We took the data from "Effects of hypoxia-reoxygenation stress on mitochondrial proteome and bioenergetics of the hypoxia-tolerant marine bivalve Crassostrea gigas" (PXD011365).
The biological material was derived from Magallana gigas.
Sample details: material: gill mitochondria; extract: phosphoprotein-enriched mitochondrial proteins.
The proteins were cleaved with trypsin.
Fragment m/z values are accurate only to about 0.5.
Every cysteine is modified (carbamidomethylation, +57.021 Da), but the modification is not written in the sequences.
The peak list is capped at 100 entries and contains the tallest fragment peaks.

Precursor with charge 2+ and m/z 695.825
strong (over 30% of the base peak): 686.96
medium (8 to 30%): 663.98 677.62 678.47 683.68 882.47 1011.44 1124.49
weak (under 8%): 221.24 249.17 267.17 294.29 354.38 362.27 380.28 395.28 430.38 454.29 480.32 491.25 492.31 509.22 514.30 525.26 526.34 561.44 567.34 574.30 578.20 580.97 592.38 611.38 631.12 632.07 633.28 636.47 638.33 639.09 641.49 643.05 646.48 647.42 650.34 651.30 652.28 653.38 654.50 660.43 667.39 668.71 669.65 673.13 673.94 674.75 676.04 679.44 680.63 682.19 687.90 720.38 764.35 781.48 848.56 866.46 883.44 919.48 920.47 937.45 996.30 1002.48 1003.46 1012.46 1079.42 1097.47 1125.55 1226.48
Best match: EHLETQQACFK (0.99)
Molecular formula: C59H91N17O20S; Theoretical neutral mass: 1389.6347 Da; Share of listed intensity explained: 55%; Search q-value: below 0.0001; Observed mass: 1389.635 Da; Stretches of unproven order: E1-H2, C9-K11
Peaks accounted for:
y3	454.29
y4	525.26
y5	653.38
y6	781.48
y7	882.47
y8	1011.44
y9	1124.49
b2	267.17
b3	380.28
b2-H2O	249.17
b3-H2O	362.27
b4-H2O	491.25
b5-H2O	592.38
b8-H2O	919.48
precursor-H2O^2	686.96
b4-H2O+i	492.31
y4+i	526.34
y5+i	654.50
y7+i	883.44
y8+i	1012.46
y9+i	1125.55